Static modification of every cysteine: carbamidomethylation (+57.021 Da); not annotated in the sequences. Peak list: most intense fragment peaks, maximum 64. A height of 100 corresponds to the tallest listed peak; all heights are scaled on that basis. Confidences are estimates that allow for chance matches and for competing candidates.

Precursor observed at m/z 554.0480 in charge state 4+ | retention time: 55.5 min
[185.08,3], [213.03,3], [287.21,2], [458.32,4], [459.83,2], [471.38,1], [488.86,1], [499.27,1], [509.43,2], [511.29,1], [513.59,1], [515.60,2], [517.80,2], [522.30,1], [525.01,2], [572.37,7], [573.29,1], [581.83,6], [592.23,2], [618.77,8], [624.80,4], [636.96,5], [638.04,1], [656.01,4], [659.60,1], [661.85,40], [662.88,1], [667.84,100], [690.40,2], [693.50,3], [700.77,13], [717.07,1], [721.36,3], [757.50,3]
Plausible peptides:
- LVEETKQLELDLNDERLR [0.99]
Modified residues: none; Chemical formula: C94H161N27O34; Precursor mass error: -3.2 ppm; Intensity explained: 79%; Observed mass: 2212.163 Da; Residues whose order the peaks leave open: T5-K6, E9-D11, L12-R18
Annotated peaks: 185.08 [a2], 213.03 [b2], 458.32 [y7++], 581.83 [y14+++], 624.80 [y15+++], 636.96 [y10++], 661.85 [y16-H2O+++], 667.84 [y16+++], 693.50 [y11++], 700.77 [y17+++], 757.50 [y12++]

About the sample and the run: The study covers Mus musculus and Rattus norvegicus. Protease for the digest: trypsin. Precursor fragmentation: CID. Low-resolution MS/MS; allow 0.5 m/z on fragment masses.